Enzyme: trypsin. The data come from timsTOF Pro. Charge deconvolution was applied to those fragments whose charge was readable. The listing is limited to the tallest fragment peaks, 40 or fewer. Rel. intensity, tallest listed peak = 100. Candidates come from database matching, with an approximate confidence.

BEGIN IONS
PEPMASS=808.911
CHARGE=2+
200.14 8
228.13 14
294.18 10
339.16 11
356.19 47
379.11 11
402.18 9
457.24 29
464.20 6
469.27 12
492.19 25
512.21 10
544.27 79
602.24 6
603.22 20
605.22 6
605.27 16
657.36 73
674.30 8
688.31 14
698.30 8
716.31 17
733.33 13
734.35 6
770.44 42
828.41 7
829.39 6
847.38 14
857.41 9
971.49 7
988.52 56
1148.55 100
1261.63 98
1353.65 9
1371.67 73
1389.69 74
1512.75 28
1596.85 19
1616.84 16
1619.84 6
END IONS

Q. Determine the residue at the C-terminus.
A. Lysine, i.e. K.

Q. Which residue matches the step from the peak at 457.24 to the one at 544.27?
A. Observed difference: 87.03. Matching residue: serine (S). Residue mass: 87.03.

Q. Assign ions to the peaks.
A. y8 1148.55; y9 1261.63; y4 544.27; y10 1389.69; y10-H2O 1371.67; y5 657.36; y7 988.52; b3 356.19; y6 770.44; y3 457.24; internal LC(cam)W(diox) 492.19; internal LC(cam)W(diox)I 605.27; b6 847.38; b2 228.13; b4 469.27; internal C(cam)W(diox) 379.11; b3-NH3 339.16; y2 294.18; internal QLC(cam) 402.18; a2 200.14; y7-NH3 971.49

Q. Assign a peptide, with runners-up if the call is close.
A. NIQLC(cam)W(diox)ILSYFK
Probability: 0.90

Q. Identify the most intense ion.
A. The ion y8 gives the peak at m/z 1148.55; it corresponds to the last 8 residues (CWILSYFK), charge 1+.

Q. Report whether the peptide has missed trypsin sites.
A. Missed cleavages: none.

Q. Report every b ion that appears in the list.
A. b2, b3, b4 and b6.